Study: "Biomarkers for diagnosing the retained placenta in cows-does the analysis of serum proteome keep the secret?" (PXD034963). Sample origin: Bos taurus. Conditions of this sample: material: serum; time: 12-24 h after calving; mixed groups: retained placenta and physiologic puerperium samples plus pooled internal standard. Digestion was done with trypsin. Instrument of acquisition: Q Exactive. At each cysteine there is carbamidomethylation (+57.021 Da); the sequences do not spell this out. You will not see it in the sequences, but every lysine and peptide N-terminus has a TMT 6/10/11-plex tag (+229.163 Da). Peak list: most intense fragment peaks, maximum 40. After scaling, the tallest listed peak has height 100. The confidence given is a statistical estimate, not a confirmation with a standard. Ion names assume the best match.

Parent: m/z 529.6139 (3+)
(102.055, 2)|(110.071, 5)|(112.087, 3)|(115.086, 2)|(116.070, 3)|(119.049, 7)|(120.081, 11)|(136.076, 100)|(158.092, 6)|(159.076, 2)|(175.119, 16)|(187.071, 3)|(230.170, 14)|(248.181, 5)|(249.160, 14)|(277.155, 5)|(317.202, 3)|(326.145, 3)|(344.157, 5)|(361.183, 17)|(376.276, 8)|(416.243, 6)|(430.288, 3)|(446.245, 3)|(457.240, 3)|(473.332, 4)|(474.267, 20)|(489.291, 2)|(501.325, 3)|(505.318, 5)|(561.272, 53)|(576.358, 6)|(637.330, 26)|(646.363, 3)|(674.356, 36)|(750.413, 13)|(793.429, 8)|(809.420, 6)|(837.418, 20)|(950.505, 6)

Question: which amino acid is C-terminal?
R, arginine.

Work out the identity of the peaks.
102.055 -> E immonium, 112.087 -> R-17 immonium, 136.076 -> Y immonium, 158.092 -> y1-17, 159.076 -> int. GE-28, 175.119 -> y1, 187.071 -> int. GE, 230.170 -> intact tag, 249.160 -> int. LY-28, 277.155 -> int. LY, 317.202 -> b1, 344.157 -> y3-17, 361.183 -> y3, 446.245 -> b2, 457.240 -> y7^2, 474.267 -> y4, 561.272 -> b3, 637.330 -> y5, 646.363 -> a4, 674.356 -> b4, 750.413 -> y6, 809.420 -> a5, 837.418 -> b5, 950.505 -> b6

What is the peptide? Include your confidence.
1) SEDLYLYLGER - 99%

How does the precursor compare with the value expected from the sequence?
Error +0.5 ppm vs. calculated m/z 529.6136.

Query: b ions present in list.
b1, b2, b3, b4, b5 and b6.

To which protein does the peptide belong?
ferroxidase (CP, A0AAA9T0U0), residues 712 to 722.